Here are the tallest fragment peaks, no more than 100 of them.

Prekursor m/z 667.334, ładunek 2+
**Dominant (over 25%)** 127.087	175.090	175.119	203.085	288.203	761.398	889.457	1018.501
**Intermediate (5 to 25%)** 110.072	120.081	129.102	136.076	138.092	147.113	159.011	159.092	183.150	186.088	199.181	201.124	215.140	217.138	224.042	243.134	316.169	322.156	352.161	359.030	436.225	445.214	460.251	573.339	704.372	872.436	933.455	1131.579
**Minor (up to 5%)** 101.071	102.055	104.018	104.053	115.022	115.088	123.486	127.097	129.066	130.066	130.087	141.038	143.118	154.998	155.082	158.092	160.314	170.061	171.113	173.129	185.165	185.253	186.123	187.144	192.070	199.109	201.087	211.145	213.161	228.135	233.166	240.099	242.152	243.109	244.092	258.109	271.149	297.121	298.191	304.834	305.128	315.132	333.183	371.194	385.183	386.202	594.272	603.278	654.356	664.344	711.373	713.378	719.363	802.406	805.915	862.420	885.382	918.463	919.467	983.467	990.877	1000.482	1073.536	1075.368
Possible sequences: {"AMIEQGMIGDIR": "99%"}
Modifications: none | Monoisotopic mass: 1332.6530 Da | Matched intensity: 64% | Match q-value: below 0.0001 | Protein: Uncharacterized oxidoreductase YfiI (yfiI, P94437) | Location: 157-168 | Order taken from the database: A1-M2, G9-D10
Explained peaks:
101.071	immonium Q
102.055	immonium E
104.053	immonium M
143.118	int IG-CO
158.092	y1-NH3
171.113	int IG
175.090	a2
175.119	y1
186.088	int QG
203.085	b2
215.140	int IE-CO
240.099	int EQ-H2O
243.134	int IE
258.109	int EQ
288.203	y2
297.121	int EQG-H2O
315.132	int EQG
316.169	b3
371.194	int IEQ
386.202	y3-NH3
436.225	y8-H2O++
445.214	b4
460.251	y4
573.339	y5
704.372	y6
761.398	y7
872.436	y8-NH3
889.457	y8
1000.482	y9-H2O
1018.501	y9
1131.579	y10

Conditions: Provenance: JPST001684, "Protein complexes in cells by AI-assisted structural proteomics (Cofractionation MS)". Material from Bacillus subtilis subsp. subtilis str. 168 was analysed. Recorded for this sample: strain: 168. Protein digestion was performed with trypsin. Source instrument: Q Exactive.